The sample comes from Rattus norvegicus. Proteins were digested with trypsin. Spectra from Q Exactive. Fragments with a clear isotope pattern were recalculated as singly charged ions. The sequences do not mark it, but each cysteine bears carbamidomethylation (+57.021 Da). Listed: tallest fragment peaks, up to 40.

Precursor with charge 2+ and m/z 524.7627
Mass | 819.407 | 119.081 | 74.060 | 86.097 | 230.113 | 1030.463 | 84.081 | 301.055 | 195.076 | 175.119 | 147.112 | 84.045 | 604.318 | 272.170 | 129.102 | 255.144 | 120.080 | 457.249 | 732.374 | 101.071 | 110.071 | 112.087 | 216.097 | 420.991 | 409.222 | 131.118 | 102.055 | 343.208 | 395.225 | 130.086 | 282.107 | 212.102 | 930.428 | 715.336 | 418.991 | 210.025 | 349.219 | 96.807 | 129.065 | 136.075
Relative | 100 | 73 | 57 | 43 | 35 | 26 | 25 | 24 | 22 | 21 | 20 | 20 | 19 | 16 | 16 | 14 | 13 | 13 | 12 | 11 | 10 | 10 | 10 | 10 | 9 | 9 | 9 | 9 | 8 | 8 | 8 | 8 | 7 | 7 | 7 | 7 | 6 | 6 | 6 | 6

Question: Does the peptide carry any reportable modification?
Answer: No, nothing to report.

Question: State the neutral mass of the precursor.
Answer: Applying (m/z − 1.00728) × 2 yields 1047.511 Da.

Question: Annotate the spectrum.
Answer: 74.060 (a1); 84.045 (Imm-Q-NH3); 101.071 (Imm-Q); 112.087 (Imm-R-NH3); 120.080 (Imm-F); 175.119 (y1); 212.102 (b2-H2O); 216.097 (int. QS); 230.113 (b2); 255.144 (y2-NH3); 272.170 (y2); 343.208 (y3); 457.249 (y4); 604.318 (y5); 732.374 (y6); 819.407 (y7)

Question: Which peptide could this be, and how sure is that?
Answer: TQSQFNAPR (almost certain, 99%)

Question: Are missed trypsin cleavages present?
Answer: No, none.

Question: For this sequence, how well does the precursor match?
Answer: That is an error of +1.0 ppm, since the calculated m/z is 524.7622.